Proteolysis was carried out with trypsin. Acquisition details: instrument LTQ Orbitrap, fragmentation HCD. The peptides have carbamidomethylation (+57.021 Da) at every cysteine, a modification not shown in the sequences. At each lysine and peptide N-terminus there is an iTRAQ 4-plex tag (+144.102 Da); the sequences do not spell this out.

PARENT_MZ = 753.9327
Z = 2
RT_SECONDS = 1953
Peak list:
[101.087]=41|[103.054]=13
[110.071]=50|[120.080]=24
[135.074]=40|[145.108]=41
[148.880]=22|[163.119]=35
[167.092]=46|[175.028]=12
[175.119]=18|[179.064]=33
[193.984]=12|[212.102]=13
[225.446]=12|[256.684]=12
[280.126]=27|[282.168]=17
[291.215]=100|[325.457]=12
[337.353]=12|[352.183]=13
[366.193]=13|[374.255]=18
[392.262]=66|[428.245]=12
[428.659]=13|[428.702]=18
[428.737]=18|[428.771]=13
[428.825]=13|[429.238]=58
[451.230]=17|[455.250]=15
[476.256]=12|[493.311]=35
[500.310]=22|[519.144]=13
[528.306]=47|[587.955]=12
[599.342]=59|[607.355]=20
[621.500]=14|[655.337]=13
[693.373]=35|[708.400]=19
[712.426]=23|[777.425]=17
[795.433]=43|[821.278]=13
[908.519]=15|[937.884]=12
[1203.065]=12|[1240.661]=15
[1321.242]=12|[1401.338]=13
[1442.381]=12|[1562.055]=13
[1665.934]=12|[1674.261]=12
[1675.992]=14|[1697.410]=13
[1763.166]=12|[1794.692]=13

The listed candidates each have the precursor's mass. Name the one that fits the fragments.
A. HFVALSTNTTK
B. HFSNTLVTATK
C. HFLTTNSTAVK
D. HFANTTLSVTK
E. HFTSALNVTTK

A - HFVALSTNTTK. Matched b and y fragment ions: 12 for A, 4 for B, 3 for C, 4 for D and 5 for E.

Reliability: 0.99
Assignments:
- 110.07: imm H
- 120.08: imm F
- 145.11: cleaved tag
- 282.17: b1
- 291.22: y1
- 374.26: y2-H2O
- 392.26: y2
- 429.24: b2
- 493.31: y3
- 500.31: a3
- 528.31: b3
- 599.34: b4
- 607.36: y4
- 708.40: y5
- 712.43: b5
- 777.43: y6-H2O
- 795.43: y6
- 908.52: y7